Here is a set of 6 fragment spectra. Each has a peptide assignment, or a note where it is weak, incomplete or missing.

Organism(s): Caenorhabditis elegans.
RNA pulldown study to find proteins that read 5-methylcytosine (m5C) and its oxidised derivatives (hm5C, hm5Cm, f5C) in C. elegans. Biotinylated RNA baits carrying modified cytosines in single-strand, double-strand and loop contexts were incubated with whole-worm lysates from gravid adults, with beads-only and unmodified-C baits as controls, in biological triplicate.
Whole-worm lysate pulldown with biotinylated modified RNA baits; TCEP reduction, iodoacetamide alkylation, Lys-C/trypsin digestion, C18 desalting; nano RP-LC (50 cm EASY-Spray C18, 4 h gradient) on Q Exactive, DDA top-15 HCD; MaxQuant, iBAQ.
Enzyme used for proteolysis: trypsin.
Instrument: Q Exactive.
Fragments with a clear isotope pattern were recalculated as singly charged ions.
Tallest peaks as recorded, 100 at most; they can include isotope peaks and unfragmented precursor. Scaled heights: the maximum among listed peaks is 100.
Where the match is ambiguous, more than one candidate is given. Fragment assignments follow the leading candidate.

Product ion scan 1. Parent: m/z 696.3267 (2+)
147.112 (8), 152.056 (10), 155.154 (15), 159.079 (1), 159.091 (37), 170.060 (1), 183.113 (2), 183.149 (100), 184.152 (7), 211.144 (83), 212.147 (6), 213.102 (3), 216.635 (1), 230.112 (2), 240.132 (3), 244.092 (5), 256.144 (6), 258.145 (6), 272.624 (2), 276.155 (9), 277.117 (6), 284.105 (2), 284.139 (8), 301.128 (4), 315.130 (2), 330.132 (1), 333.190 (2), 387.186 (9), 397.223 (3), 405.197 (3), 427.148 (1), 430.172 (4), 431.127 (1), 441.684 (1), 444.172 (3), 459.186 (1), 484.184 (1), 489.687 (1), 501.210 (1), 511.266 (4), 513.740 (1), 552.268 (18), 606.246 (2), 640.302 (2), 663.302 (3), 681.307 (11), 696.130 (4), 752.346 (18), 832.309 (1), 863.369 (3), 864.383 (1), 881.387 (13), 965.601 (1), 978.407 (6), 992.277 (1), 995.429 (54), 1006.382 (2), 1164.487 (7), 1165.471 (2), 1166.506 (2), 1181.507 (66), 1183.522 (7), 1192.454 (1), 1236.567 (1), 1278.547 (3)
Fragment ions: 147.11 is y1, 159.09 is imm(W), 183.15 is a2, 184.15 is a2 isotope, 211.14 is b2, 212.15 is b2 isotope, 244.09 is internal NE, 258.15 is y2-H2O, 276.16 is y2, 277.12 is internal EF, 301.13 is internal WN, 315.13 is internal NEA, 330.13 is internal EAE, 387.19 is y3-H2O, 397.22 is b3, 405.20 is y3, 430.17 is internal WNE, 444.17 is internal NEAE, 501.21 is internal AWNE, 511.27 is b4, 552.27 is y4, 640.30 is b5, 663.30 is y5-H2O, 681.31 is y5, 752.35 is y6, 863.37 is y7-H2O, 881.39 is y7, 978.41 is y8-NH3, 995.43 is y8, 1164.49 is y9-NH3, 1181.51 is y9
First choice: [+26.0157]-IAWNEAEFEEK
Match probability: 0.80
Lower-ranked matches: something unlisted (0.20)

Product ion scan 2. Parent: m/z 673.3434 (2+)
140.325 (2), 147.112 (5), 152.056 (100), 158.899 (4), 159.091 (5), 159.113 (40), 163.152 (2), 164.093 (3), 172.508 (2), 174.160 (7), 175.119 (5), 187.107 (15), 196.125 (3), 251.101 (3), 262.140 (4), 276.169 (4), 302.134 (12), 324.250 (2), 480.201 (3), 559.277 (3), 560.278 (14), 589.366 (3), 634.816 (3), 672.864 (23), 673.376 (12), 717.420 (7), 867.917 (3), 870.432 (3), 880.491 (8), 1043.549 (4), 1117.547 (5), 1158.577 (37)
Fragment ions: 159.11 is a2, 175.12 is y1, 187.11 is b2, 276.17 is y2, 302.13 is b3, 589.37 is y5, 717.42 is y6, 880.49 is y7, 1043.55 is y8, 1158.58 is y9
First choice: SVDYYQSLITR picked at isotope +1
Match probability: 0.99
Molecular formula: C60H93N15O20
Calculated monoisotopic mass: 1343.6721 Da
Intensity explained: 39%
Bonds covered: 7 of 10
Protein match: HECT-type E3 ubiquitin transferase (eel-1, U4PBY0)
Taxon: Caenorhabditis elegans

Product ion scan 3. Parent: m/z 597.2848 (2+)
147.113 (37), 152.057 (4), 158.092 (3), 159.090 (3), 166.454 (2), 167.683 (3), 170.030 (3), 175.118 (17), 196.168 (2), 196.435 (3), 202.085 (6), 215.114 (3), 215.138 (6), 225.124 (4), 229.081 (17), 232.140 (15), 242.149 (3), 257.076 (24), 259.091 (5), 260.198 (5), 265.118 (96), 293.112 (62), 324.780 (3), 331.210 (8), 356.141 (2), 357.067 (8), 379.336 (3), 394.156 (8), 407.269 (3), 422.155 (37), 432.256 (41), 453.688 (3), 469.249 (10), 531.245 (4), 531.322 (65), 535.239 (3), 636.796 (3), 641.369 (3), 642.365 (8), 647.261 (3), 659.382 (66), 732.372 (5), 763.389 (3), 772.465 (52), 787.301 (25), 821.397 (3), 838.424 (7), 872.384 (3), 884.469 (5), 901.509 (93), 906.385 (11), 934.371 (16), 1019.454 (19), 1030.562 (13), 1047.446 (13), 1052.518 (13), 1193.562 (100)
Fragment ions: 147.11 is y1, 229.08 is a2, 257.08 is b2, 260.20 is y2, 356.14 is b3, 394.16 is b6 2+, 407.27 is y3, 469.25 is y7 2+, 787.30 is b6, 821.40 is y6-NH3, 838.42 is y6, 934.37 is b7, 1019.45 is a8, 1047.45 is b8, 1052.52 is y8, 1193.56 is precursor
First choice: [+26.0157]-DDVC[+57.0215]RDFLK
Match probability: 0.60
Lower-ranked matches: something unlisted (0.40)

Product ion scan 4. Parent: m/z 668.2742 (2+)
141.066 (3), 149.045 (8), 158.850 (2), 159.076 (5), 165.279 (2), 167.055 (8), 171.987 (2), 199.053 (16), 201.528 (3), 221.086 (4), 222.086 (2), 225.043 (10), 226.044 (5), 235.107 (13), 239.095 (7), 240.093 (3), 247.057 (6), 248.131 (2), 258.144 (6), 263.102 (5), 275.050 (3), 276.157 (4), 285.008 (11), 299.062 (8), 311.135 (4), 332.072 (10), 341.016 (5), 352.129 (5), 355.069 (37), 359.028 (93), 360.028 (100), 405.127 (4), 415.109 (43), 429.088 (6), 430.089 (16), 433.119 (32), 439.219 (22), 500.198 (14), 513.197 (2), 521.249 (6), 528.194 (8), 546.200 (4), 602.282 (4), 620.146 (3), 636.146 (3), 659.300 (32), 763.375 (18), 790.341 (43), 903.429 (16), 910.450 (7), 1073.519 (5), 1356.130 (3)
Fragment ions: 247.06 is a2, 258.14 is y2-H2O, 275.05 is b2, 276.16 is y2, 332.07 is b3, 352.13 is internal MGY, 405.13 is a4, 415.11 is b4-H2O, 433.12 is b4, 439.22 is y3, 513.20 is internal GYYE, 528.19 is b5-H2O, 546.20 is b5, 602.28 is y4, 659.30 is y5, 790.34 is y6, 903.43 is y7
First choice: C[+39.9949]MGTLMGYYEK
Match probability: 0.75
Lower-ranked matches: something unlisted (0.25)

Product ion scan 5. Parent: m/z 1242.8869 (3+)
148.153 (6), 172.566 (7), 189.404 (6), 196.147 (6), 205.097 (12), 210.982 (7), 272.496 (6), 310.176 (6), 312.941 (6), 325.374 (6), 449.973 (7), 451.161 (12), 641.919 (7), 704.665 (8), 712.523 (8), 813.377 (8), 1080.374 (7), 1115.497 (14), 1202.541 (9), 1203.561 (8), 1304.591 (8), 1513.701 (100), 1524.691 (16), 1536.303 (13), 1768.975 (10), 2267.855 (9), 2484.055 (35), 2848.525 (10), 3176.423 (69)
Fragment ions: 205.10 is b2, 310.18 is y2, 451.16 is b4, 813.38 is y6, 1115.50 is y9, 1202.54 is y10, 1513.70 is y13, 3176.42 is y27
First choice: GFMDVESSDVENRPEYEDLPLTSSQSSETWYK picked at isotope +1
Match probability: 0.70
Lower-ranked matches: GFMDVESSDVEN[+0.9840]RPEYEDLPLTSSQSSETWYK (0.15)
Protein match: PHD-type domain-containing protein (CELE_F53H1.4, O45075)
Taxon: Caenorhabditis elegans

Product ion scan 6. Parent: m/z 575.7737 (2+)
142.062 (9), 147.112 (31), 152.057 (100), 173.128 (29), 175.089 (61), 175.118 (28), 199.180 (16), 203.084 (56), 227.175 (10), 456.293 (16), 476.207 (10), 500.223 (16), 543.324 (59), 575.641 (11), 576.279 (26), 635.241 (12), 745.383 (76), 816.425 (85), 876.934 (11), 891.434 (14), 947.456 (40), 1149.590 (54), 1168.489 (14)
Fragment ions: 175.09 is a2, 175.12 is y1, 203.08 is b2, 456.29 is y4, 543.32 is y5, 745.38 is y7, 816.43 is y8, 947.46 is y9
First choice: AMMASDSPAIR picked at isotope +1
Match probability: 0.99
Molecular formula: C46H80N14O16S2
Calculated monoisotopic mass: 1148.5318 Da
Intensity explained: 54%
Bonds covered: 6 of 10
Protein match: Multifunctional protein pyr-1 (pyr-1, Q18990)
Taxon: Caenorhabditis elegans